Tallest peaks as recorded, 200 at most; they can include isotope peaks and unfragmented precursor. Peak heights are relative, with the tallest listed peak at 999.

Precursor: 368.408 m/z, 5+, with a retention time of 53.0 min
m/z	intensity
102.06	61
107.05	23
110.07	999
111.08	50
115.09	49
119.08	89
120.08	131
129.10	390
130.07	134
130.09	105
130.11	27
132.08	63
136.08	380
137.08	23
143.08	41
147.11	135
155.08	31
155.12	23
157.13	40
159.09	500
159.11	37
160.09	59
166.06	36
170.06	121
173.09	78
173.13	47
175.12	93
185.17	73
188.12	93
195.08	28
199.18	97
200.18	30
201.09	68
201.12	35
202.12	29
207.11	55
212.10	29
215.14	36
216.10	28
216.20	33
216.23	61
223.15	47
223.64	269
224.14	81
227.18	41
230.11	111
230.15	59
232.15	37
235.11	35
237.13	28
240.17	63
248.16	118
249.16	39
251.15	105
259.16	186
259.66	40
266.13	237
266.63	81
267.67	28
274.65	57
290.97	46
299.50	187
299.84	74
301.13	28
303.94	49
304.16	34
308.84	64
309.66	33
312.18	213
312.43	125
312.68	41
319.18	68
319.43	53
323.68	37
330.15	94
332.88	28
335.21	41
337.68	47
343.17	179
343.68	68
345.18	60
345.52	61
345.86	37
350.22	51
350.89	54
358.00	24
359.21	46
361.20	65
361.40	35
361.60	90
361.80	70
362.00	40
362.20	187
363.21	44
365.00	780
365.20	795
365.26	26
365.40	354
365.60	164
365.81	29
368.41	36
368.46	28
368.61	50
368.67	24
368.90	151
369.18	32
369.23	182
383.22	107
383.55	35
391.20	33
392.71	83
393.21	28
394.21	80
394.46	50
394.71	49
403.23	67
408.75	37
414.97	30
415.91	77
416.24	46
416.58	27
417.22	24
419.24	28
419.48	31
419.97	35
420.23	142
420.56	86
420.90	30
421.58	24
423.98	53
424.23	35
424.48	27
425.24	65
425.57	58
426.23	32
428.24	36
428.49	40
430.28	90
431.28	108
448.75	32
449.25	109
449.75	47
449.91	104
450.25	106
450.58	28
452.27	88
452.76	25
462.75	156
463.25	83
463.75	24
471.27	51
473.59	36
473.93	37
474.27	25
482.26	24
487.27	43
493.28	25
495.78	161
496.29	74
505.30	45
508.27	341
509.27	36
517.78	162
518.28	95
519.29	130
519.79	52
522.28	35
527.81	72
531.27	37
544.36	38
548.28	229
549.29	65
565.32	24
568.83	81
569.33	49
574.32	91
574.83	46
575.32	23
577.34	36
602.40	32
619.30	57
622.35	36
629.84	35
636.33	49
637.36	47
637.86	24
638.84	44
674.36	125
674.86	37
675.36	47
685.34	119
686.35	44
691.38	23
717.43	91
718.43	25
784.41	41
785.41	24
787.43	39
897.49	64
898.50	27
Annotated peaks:
102.06 immonium E
110.07 immonium H
111.08 immonium H iso1
115.09 int. AA-CO
129.10 b2++
130.09 y1-NH3
136.08 immonium Y
137.08 immonium Y iso1
143.08 int. AA
147.11 y1
159.09 immonium W
160.09 immonium W iso1
173.09 y3-NH3++
201.09 int. AE
202.12 b3-NH3++
207.11 int. YA-CO
216.10 int. NT
223.15 int. LH-CO
230.15 y2-H2O
235.11 int. YA
237.13 int. VH
240.17 b2-NH3
248.16 y2
251.15 int. LH
266.13 y4-NH3++
266.63 y4-NH3++ iso1
274.65 y4++
301.13 int. WN
337.68 b6-NH3++
343.17 y5++
343.68 y5++ iso1
345.18 y3-NH3
345.52 y8+++
345.86 y8+++ iso1
350.22 int. HLV
362.20 y3
363.21 int. KYA
365.00 p-NH3^5
365.20 p-NH3^5 iso1
365.40 p-NH3^5 iso2
365.60 p-NH3^5 iso3
368.41 p^5
368.61 p^5 iso1
383.22 y9+++
383.55 y9+++ iso1
392.71 y6++
393.21 y6++ iso1
403.23 b3-NH3
426.23 y10+++
449.25 y7++
449.75 y7++ iso1
449.91 y11+++
450.25 y11+++ iso1
450.58 y11+++ iso2
462.75 b8-NH3++
463.25 b8-NH3++ iso1
463.75 b8-NH3++ iso2
471.27 b8++
473.59 y12+++
473.93 y12+++ iso1
493.28 int. ELHL
517.78 y8++
518.28 y8++ iso1
519.29 b9-NH3++
519.79 b9-NH3++ iso1
527.81 b9++
548.28 y4
549.29 y4 iso1
565.32 y9-H2O++
568.83 b10-NH3++
569.33 b10-NH3++ iso1
574.32 y9++
574.83 y9++ iso1
575.32 y9++ iso2
577.34 b10++
629.84 y10-H2O++
637.36 b11-NH3++
637.86 b11-NH3++ iso1
638.84 y10++
674.36 y11++
674.86 y11++ iso1
685.34 y5
686.35 y5 iso1
691.38 b6
784.41 y6
787.43 b7-NH3
897.49 y7
898.50 y7 iso1
Top candidate: KKYAAELHLVHWNTK
Confidence in the match: very strong, 99%
PTMs: none
Elemental formula: C86H132N24O21
Share of listed intensity explained: 58%
Cleavages seen: 13 of 14
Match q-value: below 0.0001
Observed mass: 1837.004 Da

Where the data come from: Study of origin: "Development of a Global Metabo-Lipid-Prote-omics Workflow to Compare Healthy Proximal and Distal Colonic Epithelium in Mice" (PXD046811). The biological source of the sample is Mus musculus. Experimental condition: genotype: wild type; health: healthy. Cleaved with trypsin. The instrument in this experiment was Q Exactive HF-X; ions were fragmented by HCD.